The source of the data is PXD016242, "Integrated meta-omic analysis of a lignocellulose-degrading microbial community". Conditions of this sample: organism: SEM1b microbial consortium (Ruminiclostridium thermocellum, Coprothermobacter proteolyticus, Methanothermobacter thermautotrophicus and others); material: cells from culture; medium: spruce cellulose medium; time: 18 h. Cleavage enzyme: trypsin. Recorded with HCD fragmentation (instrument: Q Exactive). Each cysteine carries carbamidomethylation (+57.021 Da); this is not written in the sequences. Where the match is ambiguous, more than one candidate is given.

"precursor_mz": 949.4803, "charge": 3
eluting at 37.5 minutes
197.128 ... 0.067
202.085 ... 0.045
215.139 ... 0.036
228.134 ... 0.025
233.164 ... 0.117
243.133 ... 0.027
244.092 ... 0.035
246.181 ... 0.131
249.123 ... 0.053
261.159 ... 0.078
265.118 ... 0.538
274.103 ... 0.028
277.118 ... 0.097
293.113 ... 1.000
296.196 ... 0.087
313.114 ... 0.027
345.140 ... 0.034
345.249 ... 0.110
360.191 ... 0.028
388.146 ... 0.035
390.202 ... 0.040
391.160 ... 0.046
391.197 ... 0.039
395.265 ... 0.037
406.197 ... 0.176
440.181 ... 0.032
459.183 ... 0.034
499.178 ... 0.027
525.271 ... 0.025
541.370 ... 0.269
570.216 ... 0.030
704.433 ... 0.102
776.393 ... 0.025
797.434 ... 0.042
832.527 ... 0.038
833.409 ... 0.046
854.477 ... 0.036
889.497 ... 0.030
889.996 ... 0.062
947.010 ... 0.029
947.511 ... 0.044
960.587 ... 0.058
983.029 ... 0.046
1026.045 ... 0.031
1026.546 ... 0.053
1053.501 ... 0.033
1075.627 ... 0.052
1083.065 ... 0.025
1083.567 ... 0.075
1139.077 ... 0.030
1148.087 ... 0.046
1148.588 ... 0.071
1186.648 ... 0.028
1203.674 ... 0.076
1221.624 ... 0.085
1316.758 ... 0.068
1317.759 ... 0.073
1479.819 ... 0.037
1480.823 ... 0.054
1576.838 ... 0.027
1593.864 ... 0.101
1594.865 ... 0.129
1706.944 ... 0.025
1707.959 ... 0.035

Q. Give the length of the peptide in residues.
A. Residues: 24.

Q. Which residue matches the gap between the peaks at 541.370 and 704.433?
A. The two peaks differ by 163.063; this matches tyrosine (Y), residue mass 163.063.

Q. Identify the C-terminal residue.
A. Residue: lysine (K).

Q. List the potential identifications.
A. YEIFENSADAINYLQDQKYPVVVK
Chance of being right: 99%

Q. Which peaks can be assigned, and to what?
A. 246.181 (y_2) | 345.249 (y_3) | 541.370 (y_5) | 704.433 (y_6) | 832.527 (y_7) | 960.587 (y_8) | 1203.674 (y_10) | 1316.758 (y_11) | 1479.819 (y_12) | 1593.864 (y_13) | 797.434 (y_13++) | 1706.944 (y_14) | 889.497 (y_15++) | 947.010 (y_16++) | 1026.045 (y_18++) | 1083.065 (y_19++) | 293.113 (b_2) | 406.197 (b_3) | 1186.648 (y_10-NH3) | 1576.838 (y_13-NH3) | 1139.077 (y_20-NH3++) | 265.118 (a_2) | 197.128 (internal-PV) | 215.139 (internal-EI-CO) | 228.134 (internal-IN) | 233.164 (internal-IF-CO) | 243.133 (internal-EI) | 244.092 (internal-EN) | 249.123 (internal-FE-CO) | 261.159 (internal-IF) | 274.103 (internal-SAD) | 277.118 (internal-FE) | 296.196 (internal-PVV) | 345.140 (internal-SADA) | 360.191 (internal-YPV) | 388.146 (internal-NSAD) | 390.202 (internal-EIF) | 391.160 (internal-FEN) | 391.197 (internal-INY) | 395.265 (internal-PVVV) | 889.996 (y_15++ 13C) | 947.511 (y_16++ 13C) | 1026.546 (y_18++ 13C) | 1317.759 (y_11 13C) | 1480.823 (y_12 13C) | 1594.865 (y_13 13C) | 1707.959 (y_14 13C)

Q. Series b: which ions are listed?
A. b2 and b3.

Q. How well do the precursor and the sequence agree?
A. The error is +0.6 ppm, given a calculated m/z of 949.4798.

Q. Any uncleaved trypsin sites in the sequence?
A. No cut occurred after K18, so the count is 1.

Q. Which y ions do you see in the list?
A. y2, y3, y5, y6, y7, y8, y10, y11, y12, y13, y14, y15, y16, y18 and y19.